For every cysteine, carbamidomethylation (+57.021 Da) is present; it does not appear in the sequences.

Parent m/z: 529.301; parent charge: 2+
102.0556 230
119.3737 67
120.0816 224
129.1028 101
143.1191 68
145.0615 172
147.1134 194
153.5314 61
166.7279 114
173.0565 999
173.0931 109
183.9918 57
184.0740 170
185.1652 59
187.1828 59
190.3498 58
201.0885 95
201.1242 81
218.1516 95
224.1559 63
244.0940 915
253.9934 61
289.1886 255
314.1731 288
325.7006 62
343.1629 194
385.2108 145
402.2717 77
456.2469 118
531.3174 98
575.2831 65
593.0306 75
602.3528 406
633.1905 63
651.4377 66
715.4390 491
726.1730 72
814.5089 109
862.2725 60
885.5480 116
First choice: [+43.0058]-Q[+0.9840]AVLAELAAK
How sure: secure
Modifications: carbamylation on the N-terminus and deamidation on Q1; Chemical formula: C46H80N12O16; Share of listed intensity explained: 78%; Bond coverage: 9 of 9; Organism: Homo sapiens
Peak annotations: b1 (173.0565); b2 (244.0940); y7 (715.4390); y6 (602.3528); int LAE (314.1731); y3 (289.1886); Imm-E (102.0556); y1 (147.1134); b3 (343.1629); a1 (145.0615); int AELA (385.2108); b4 (456.2469); y9 (885.5480); int AE-28 (173.0931); y8 (814.5089); y1-18 (129.1028); y5 (531.3174); int AE (201.0885); y2 (218.1516); y2-17 (201.1242); y4 (402.2717)

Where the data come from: Species: Homo sapiens. Conditions of this sample: clinical group: histologically normal; time: adult; material: liver; extract: basic reversed-phase peptide fractionation; method: basic reversed-phase fractionation, LTQ Orbitrap Velos; fraction: 07. Protease for the digest: trypsin. The fragmentation method was HCD.